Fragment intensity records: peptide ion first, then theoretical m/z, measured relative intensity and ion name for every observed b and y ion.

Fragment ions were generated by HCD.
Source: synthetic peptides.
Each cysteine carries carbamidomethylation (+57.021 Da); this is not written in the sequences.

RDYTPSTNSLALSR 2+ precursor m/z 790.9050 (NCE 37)
175.119 82 y_1
262.151 15 y_2
272.135 54 b_2
375.235 10 y_3
435.199 11 b_3
446.272 14 y_4
468.215 5 b_8 2+
511.731 34 b_9 2+
523.285 5 y_10 2+
536.246 31 b_4
559.356 7 y_5
603.791 3 b_11 2+
646.388 7 y_6
655.341 2 y_12 2+
720.331 13 b_6
821.379 16 b_7
861.479 10 y_8
935.422 15 b_8
948.511 15 y_9
1022.454 35 b_9
1045.564 100 y_10
1135.538 16 b_10
1146.611 18 y_11
1206.575 27 b_11
1309.675 43 y_12
1319.659 10 b_12
1406.691 11 b_13
1424.702 25 y_13

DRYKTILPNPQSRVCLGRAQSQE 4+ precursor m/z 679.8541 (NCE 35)
148.060 7 y_1
272.135 3 b_2
276.119 1 y_2
332.674 3 b_5 2+
363.151 1 y_3
389.216 5 b_6 2+
435.199 2 b_3
445.758 3 b_7 2+
494.285 1 b_8 2+
539.271 3 y_14 3+
563.294 9 b_4
609.636 2 y_16 3+
647.330 3 y_17 3+
652.330 1 y_11 2+
664.341 7 b_5
695.846 5 y_12 2+
759.876 4 y_13 2+
761.406 2 y_20 3+
775.369 2 y_7
777.425 17 b_6
808.402 87 y_14 2+
865.424 21 y_15 2+
888.453 1 y_8
890.509 19 b_7
913.950 100 y_16 2+
970.492 6 y_17 2+
1048.484 2 y_9
1101.605 2 b_9
1147.552 2 y_10

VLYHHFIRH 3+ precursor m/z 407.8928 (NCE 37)
156.077 27 y_1
213.160 4 b_2
257.145 8 b_4 2+
286.669 21 y_4 2+
312.178 7 y_2
355.198 59 y_5 2+
423.728 22 y_6 2+
425.262 15 y_3
505.259 4 y_7 2+
561.801 1 y_8 2+
572.330 100 y_4
650.341 1 b_5
709.389 64 y_5
846.448 7 y_6
1009.511 1 y_7

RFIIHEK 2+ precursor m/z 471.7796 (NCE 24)
147.113 47 y_1
276.155 53 y_2
334.206 56 b_5 2+
398.727 100 b_6 2+
413.214 15 y_3
526.298 7 y_4
530.345 44 b_4
667.404 100 b_5
786.451 6 y_6
796.446 55 b_6

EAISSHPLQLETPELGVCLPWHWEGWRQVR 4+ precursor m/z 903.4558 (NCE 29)
175.119 11 y_1
201.087 10 b_2
625.294 9 b_6
627.318 7 y_9 2+
653.836 11 b_12 2+
722.347 8 b_7
766.883 7 b_14 2+
768.884 42 y_11 2+
769.053 52 y_18 3+
802.736 9 y_19 3+
823.425 15 b_15 2+
825.426 14 y_12 2+
832.418 7 b_22 3+
835.431 8 b_8
894.444 23 b_23 3+
905.441 70 y_13 2+
954.976 21 y_14 2+
963.489 28 b_9
983.486 100 y_15 2+
1040.028 46 y_16 2+
1076.573 15 b_10
1104.550 12 y_17 2+
1137.579 8 y_28 3+
1153.076 97 y_18 2+
1203.600 19 y_19 2+
1205.616 24 b_11
1268.121 7 y_20 2+
1306.664 33 b_12
1324.663 6 y_21 2+

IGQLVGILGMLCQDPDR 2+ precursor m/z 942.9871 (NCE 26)
175.119 7 y_1
299.171 33 b_3
387.199 22 y_3
412.255 19 b_4
502.226 5 y_4
511.324 24 b_5
568.345 10 b_6
681.429 24 b_7
790.315 19 y_6
794.513 19 b_8
851.535 7 b_9
886.445 17 y_16 2+
903.399 20 y_7
982.575 8 b_10
1034.439 22 y_8
1091.461 81 y_9
1204.545 60 y_10
1317.629 21 y_11
1374.650 100 y_12
1473.719 24 y_13

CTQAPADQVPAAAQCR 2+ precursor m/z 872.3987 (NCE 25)
262.086 6 b_2
335.150 2 y_2
390.144 26 b_3
461.181 62 b_4
463.208 8 y_3
534.245 13 y_4
605.282 8 y_5
629.271 4 b_6
642.312 18 y_12 2+
676.320 1 y_6
677.830 13 y_13 2+
741.860 9 y_14 2+
744.298 6 b_7
773.372 100 y_7
971.425 42 b_9
1000.499 11 y_9
1115.526 10 y_10
1139.515 1 b_11
1186.563 3 y_11
1210.552 4 b_12
1281.589 2 b_13
1283.616 89 y_12
1354.653 13 y_13

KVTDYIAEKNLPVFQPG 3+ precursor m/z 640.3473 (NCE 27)
173.092 100 y_2
228.171 2 b_2
301.151 2 y_3
329.218 1 b_3
360.700 1 b_6 2+
444.245 4 b_4
448.219 1 y_4
581.809 1 b_10 2+
607.309 4 b_5
638.351 7 b_11 2+
644.340 2 y_6
686.877 2 b_12 2+
720.393 9 b_6
736.411 17 b_13 2+
738.398 1 y_13 2+
791.430 4 b_7
809.946 7 b_14 2+
873.975 16 b_15 2+
920.472 4 b_8
999.562 1 y_9
1048.567 1 b_9
1162.610 1 b_10
1275.694 3 b_11
1471.816 1 b_13
1618.884 1 b_14

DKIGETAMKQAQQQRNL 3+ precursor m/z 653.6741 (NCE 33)
132.102 4 y_1
244.129 81 b_2
246.145 2 y_2
357.213 46 b_3
402.246 14 y_3
493.262 1 y_8 2+
530.305 17 y_4
543.277 6 b_5
551.782 3 b_10 2+
557.310 18 y_9 2+
587.300 3 b_11 2+
622.830 13 y_10 2+
644.325 5 b_6
651.330 1 b_12 2+
658.349 40 y_11 2+
658.363 40 y_5
708.872 26 y_12 2+
715.359 6 b_13 2+
715.362 6 b_7
773.394 9 y_13 2+
786.422 27 y_6
801.904 100 y_14 2+
846.403 5 b_8
857.459 51 y_7
858.446 75 y_15 2+
914.460 2 b_16 2+
974.498 3 b_9
985.517 40 y_8
1113.612 19 y_9
1244.653 6 y_10
1315.690 3 y_11
1416.738 1 y_12

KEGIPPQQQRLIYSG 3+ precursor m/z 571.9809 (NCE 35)
163.071 100 y_2
258.145 29 b_2
315.166 5 b_3
326.135 20 y_3
375.711 3 b_7 2+
428.250 93 b_4
525.303 32 b_5
581.820 31 b_10 2+
622.356 7 b_6
638.362 63 b_11 2+
643.846 11 y_11 2+
694.904 53 b_12 2+
708.404 8 y_6
750.414 9 b_7
776.436 15 b_13 2+
836.462 15 y_7
964.521 19 y_8

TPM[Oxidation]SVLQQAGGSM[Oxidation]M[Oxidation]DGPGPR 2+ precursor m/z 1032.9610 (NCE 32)
175.119 4 y_1
199.108 9 b_2
272.172 11 y_2
346.143 9 b_3
426.246 16 y_4
433.175 27 b_4
483.267 100 y_5
532.244 43 b_5
598.294 5 y_6
645.328 33 b_6
745.330 4 y_7
773.386 22 b_7
860.393 15 y_17 2+
901.445 15 b_8
979.397 5 y_9
982.437 4 y_19 2+
1036.419 24 y_10
1093.440 57 y_11
1164.477 47 y_12
1292.536 35 y_13
1420.594 23 y_14
1533.678 19 y_15

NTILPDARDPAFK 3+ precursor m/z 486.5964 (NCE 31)
147.113 22 y_1
183.113 1 y_3 2+
216.098 23 b_2
294.181 17 y_2
329.182 7 b_3
365.218 3 y_3
402.722 70 y_7 2+
441.246 7 b_8 2+
442.266 2 b_4
460.235 4 y_8 2+
462.271 71 y_4
508.762 100 y_9 2+
565.304 64 y_10 2+
577.298 1 y_5
621.846 17 y_11 2+
656.338 1 b_12 2+
672.370 3 y_12 2+
733.399 1 y_6
804.436 6 y_7
919.463 3 y_8
1016.516 18 y_9
1129.600 1 y_10

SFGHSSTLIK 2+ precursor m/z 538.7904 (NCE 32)
147.113 93 y_1
235.108 24 b_2
260.197 38 y_2
292.129 7 b_3
373.281 5 y_3
393.229 59 y_7 2+
409.196 3 b_8 2+
421.740 100 y_8 2+
429.188 23 b_4
474.329 5 y_4
495.274 36 y_9 2+
516.220 16 b_5
561.361 16 y_5
603.252 7 b_6
648.393 80 y_6
704.300 29 b_7
785.452 17 y_7
817.384 61 b_8
842.473 80 y_8
930.468 20 b_9